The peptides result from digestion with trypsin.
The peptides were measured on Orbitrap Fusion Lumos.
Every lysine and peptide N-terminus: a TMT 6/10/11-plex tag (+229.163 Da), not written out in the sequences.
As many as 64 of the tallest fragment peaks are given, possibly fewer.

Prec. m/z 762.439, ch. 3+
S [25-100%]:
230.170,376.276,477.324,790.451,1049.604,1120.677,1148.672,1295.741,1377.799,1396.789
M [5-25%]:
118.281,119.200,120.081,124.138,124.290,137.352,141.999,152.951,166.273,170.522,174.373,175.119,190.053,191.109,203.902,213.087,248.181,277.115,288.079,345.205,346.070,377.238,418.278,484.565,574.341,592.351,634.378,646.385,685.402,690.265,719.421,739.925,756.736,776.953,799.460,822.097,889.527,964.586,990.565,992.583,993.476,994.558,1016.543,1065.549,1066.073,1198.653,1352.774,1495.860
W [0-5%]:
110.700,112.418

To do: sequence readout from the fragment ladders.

Precursor (3+) at m/z 762.439: neutral mass 2284.295 Da.

From the C-terminus, the y series, with water plus one proton (19.018) as its origin:
y1 376.276: +357.258 = K(+229.16)
y2 477.324: +101.048 = T
y3 592.351: +115.027 = D
y5 790.451: +198.100 = a gap that could be P + T
y6 889.527: +99.076 = V
y7 990.565: +101.038 = T
Beyond the last y ion, up to the whole peptide (MH+): 1294.74 = an unresolved gap

In the b series, reading runs from the N-terminus and begins at a proton (1.007):
b1 377.238: +376.231 = F with the terminal +229.16
b ion 992.583: +615.345 = an unresolved gap
b ion 1049.604: +57.021 = G
b ion 1148.672: +99.068 = V
b ion 1295.741: +147.069 = F
b ion 1396.789: +101.048 = T
b ion 1495.860: +99.071 = V

These singly charged ions give only part of the sequence: F{615.345}GVFTV{198.100}DTK.

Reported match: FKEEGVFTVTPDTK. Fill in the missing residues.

Gap 615.345 -> K(+229.16)EE (615.343)
Gap 198.100 -> TP (198.100)
Calculated mass 2284.292 Da; observed 2284.295 Da.

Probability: 0.99
Labelled peaks:
ion	m/z
F immonium	120.081
internal-PD	213.087
intact tag	230.170
y4++	345.205
y1	376.276
b1	377.238
y2	477.324
y3-H2O	574.341
y3	592.351
b9-NH3++	739.925
y5	790.451
y6	889.527
a4	964.586
y7	990.565
b4	992.583
b5	1049.604
a6	1120.677
b6	1148.672
b7	1295.741
b8	1396.789
b9	1495.860